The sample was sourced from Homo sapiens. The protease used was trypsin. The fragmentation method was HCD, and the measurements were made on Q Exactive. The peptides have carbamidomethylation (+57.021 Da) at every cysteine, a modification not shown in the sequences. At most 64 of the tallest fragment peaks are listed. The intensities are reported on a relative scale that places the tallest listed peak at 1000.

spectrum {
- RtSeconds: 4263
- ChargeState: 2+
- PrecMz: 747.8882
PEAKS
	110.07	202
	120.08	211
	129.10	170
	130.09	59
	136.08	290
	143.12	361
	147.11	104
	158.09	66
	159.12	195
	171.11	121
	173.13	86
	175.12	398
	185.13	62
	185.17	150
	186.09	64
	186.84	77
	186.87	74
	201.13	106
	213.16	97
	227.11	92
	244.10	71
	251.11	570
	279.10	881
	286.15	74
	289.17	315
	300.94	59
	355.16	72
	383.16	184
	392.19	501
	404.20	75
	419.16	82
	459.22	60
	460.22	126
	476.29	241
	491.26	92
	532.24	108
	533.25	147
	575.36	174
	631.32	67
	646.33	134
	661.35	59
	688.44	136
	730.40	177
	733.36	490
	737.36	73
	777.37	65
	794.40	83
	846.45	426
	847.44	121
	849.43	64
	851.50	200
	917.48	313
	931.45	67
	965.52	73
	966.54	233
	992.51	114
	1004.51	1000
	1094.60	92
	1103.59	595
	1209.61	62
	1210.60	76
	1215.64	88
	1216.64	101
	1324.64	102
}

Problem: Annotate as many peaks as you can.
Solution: {"175.12": "y1", "476.29": "y4", "575.36": "y5", "688.44": "y6", "851.50": "y7", "966.54": "y8", "1094.60": "y9", "1209.61": "y10", "1324.64": "y11", "171.11": "b2", "286.15": "b3", "158.09": "y1-17", "383.16": "b4-18", "143.12": "a2", "392.19": "DYL internal", "491.26": "DYLV internal", "136.08": "imm. Y", "1210.60": "y10 M+1"}

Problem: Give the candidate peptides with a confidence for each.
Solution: GIDDQDYLVSLTR, 99%

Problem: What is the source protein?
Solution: Phosphatidylinositol 5-phosphate 4-kinase type-2 gamma (PIP4K2C, Q8TBX8), residues 116 to 128.

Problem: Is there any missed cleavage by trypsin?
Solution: Zero.